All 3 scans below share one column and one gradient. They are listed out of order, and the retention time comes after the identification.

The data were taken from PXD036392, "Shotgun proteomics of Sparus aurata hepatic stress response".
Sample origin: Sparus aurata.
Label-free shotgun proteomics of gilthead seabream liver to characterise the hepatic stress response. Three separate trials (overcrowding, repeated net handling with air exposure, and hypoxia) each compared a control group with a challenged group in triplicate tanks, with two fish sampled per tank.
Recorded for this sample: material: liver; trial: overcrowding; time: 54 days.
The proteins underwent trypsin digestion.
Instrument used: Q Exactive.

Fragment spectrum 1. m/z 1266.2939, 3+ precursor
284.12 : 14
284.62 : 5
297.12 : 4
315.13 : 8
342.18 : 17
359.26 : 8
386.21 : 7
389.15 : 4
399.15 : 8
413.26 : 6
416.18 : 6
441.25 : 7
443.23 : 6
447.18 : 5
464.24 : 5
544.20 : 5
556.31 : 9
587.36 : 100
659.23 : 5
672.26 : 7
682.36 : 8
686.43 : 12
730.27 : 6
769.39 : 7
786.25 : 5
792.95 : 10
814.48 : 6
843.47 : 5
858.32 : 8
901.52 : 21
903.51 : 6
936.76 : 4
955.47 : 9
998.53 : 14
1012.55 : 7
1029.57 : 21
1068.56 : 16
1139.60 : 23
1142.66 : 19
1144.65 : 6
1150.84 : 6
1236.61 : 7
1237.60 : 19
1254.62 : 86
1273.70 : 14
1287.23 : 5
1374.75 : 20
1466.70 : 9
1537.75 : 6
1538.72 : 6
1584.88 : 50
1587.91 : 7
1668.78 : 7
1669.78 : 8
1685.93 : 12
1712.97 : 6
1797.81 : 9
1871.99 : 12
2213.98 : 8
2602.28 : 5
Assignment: QTRPAQSWLADPDAMEQGETPLTMLQSQVPMIVK - 99%
Identified fragments:
284.12 : 14 <int. ADP>
284.62 : 5 <?>
297.12 : 4 <int. EQG-H2O>
315.13 : 8 <int. EQG>
342.18 : 17 <int. PMI>
359.26 : 8 <y(3)+>
386.21 : 7 <b(3)+>
389.15 : 4 <int. MEQ>
399.15 : 8 <int. ADPD>
413.26 : 6 <?>
416.18 : 6 <int. QGET>
441.25 : 7 <int. VPMI>
443.23 : 6 <int. PLTM>
447.18 : 5 <?>
464.24 : 5 <?>
544.20 : 5 <int. PDAME>
556.31 : 9 <int. PLTML>
587.36 : 100 <y(5)+>
659.23 : 5 <?>
672.26 : 7 <int. PDAMEQ>
682.36 : 8 <b(6)+>
686.43 : 12 <y(6)+>
730.27 : 6 <?>
769.39 : 7 <b(7)+>
786.25 : 5 <?>
792.95 : 10 <y(14)++>
814.48 : 6 <y(7)+>
843.47 : 5 <y(15)++>
858.32 : 8 <?>
901.52 : 21 <y(8)+>
903.51 : 6 <?>
936.76 : 4 <?>
955.47 : 9 <b(8)+>
998.53 : 14 <?>
1012.55 : 7 <y(9)-NH3+>
1029.57 : 21 <y(9)+>
1068.56 : 16 <b(9)+>
1139.60 : 23 <b(10)+>
1142.66 : 19 <y(10)+>
1144.65 : 6 <?>
1150.84 : 6 <?>
1236.61 : 7 <b(11)-H2O+>
1237.60 : 19 <b(11)-NH3+>
1254.62 : 86 <b(11)+>
1273.70 : 14 <y(11)+>
1287.23 : 5 <?>
1374.75 : 20 <y(12)+>
1466.70 : 9 <b(13)+>
1537.75 : 6 <b(14)+>
1538.72 : 6 <?>
1584.88 : 50 <y(14)+>
1587.91 : 7 <?>
1668.78 : 7 <b(15)+>
1669.78 : 8 <b(15)+ M+1>
1685.93 : 12 <y(15)+>
1712.97 : 6 <?>
1797.81 : 9 <b(16)+>
1871.99 : 12 <y(17)+>
2213.98 : 8 <?>
2602.28 : 5 <?>
tR = 144.0 min

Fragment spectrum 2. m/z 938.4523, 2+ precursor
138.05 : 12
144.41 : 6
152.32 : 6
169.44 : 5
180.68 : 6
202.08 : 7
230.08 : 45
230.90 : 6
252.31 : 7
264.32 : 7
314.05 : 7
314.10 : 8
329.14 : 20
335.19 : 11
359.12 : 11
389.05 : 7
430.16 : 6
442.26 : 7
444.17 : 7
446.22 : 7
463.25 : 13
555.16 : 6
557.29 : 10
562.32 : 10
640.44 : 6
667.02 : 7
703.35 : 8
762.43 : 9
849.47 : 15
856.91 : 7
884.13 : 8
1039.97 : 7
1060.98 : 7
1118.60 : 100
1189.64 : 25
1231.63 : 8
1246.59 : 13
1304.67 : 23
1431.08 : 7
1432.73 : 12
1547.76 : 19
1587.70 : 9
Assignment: NDVDGADAPATSSLVQSTK - 99%
Identified fragments:
138.05 : 12 <?>
144.41 : 6 <?>
152.32 : 6 <?>
169.44 : 5 <?>
180.68 : 6 <?>
202.08 : 7 <a(2)+>
230.08 : 45 <b(2)+>
230.90 : 6 <?>
252.31 : 7 <?>
264.32 : 7 <?>
314.05 : 7 <?>
314.10 : 8 <?>
329.14 : 20 <b(3)+>
335.19 : 11 <y(3)+>
359.12 : 11 <int. DGAD>
389.05 : 7 <?>
430.16 : 6 <?>
442.26 : 7 <?>
444.17 : 7 <b(4)+>
446.22 : 7 <y(4)-NH3+>
463.25 : 13 <y(4)+>
555.16 : 6 <?>
557.29 : 10 <int. PATSSL>
562.32 : 10 <y(5)+>
640.44 : 6 <?>
667.02 : 7 <?>
703.35 : 8 <?>
762.43 : 9 <y(7)+>
849.47 : 15 <y(8)+>
856.91 : 7 <?>
884.13 : 8 <?>
1039.97 : 7 <?>
1060.98 : 7 <?>
1118.60 : 100 <y(11)+>
1189.64 : 25 <y(12)+>
1231.63 : 8 <?>
1246.59 : 13 <?>
1304.67 : 23 <y(13)+>
1431.08 : 7 <?>
1432.73 : 12 <y(15)+>
1547.76 : 19 <y(16)+>
1587.70 : 9 <?>
tR = 53.9 min

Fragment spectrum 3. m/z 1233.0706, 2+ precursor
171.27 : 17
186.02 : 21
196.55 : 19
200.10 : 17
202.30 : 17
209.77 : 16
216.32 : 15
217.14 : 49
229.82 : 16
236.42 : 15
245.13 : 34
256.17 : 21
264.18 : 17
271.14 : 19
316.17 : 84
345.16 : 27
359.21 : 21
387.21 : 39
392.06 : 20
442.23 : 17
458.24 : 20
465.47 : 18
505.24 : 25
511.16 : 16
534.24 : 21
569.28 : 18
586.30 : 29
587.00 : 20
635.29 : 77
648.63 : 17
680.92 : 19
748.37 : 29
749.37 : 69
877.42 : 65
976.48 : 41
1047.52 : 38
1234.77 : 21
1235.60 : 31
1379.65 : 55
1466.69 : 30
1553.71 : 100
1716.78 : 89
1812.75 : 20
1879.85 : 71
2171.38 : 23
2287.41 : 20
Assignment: MIAAAQYYSSGSSTAVELTEEEK - 99%
Identified fragments:
171.27 : 17 <?>
186.02 : 21 <?>
196.55 : 19 <?>
200.10 : 17 <int. AQ>
202.30 : 17 <?>
209.77 : 16 <?>
216.32 : 15 <?>
217.14 : 49 <a(2)+>
229.82 : 16 <?>
236.42 : 15 <?>
245.13 : 34 <b(2)+>
256.17 : 21 <int. IAA>
264.18 : 17 <?>
271.14 : 19 <?>
316.17 : 84 <b(3)+>
345.16 : 27 <?>
359.21 : 21 <a(4)+>
387.21 : 39 <b(4)+>
392.06 : 20 <?>
442.23 : 17 <?>
458.24 : 20 <b(5)+>
465.47 : 18 <?>
505.24 : 25 <?>
511.16 : 16 <?>
534.24 : 21 <y(4)+>
569.28 : 18 <b(6)-NH3+>
586.30 : 29 <b(6)+>
587.00 : 20 <?>
635.29 : 77 <y(5)+>
648.63 : 17 <?>
680.92 : 19 <?>
748.37 : 29 <y(6)+>
749.37 : 69 <b(7)+>
877.42 : 65 <y(7)+>
976.48 : 41 <y(8)+>
1047.52 : 38 <y(9)+>
1234.77 : 21 <?>
1235.60 : 31 <y(11)+>
1379.65 : 55 <y(13)+>
1466.69 : 30 <y(14)+>
1553.71 : 100 <y(15)+>
1716.78 : 89 <y(16)+>
1812.75 : 20 <?>
1879.85 : 71 <y(17)+>
2171.38 : 23 <?>
2287.41 : 20 <?>
tR = 98.1 min